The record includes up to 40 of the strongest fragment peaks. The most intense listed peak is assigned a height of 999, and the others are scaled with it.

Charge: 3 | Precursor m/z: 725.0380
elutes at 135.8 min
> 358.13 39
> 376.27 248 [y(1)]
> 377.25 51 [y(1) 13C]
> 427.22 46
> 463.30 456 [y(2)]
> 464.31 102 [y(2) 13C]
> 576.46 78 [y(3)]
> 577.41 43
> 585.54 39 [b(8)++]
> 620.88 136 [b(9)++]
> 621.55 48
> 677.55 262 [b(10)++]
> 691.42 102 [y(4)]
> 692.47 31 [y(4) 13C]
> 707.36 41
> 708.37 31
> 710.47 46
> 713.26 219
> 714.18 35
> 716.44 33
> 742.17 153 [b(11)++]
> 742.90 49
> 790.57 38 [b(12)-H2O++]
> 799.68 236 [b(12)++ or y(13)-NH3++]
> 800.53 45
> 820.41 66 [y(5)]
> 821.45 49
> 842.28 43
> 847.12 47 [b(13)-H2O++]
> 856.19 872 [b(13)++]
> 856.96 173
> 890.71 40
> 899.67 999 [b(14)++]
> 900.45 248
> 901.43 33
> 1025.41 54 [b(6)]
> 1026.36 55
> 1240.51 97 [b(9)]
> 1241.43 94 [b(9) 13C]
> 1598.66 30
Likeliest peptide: [TMT6plex]-TC[Nethylmaleimide]GFDFSGALEDISK[TMT6plex] - almost certain
PTMs: a TMT 6/10/11-plex tag on the N-terminus, N-ethylmaleimide on C2 and a TMT 6/10/11-plex tag on K15 | Chemical formula: C91[13C]8H151N19[15N]2O31S | Monoisotopic mass: 2172.0815 Da | Precursor mass error: +4.9 ppm | Explained intensity: 76% | Bonds covered: 8 of 14 | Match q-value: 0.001

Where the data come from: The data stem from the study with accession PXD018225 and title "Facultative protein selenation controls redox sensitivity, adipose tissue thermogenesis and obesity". Sample from Mus musculus. The peptides result from digestion with trypsin. Instrument = LTQ Orbitrap Velos; fragmentation = CID. Fragments were measured at unit resolution, so match them within 0.5 m/z.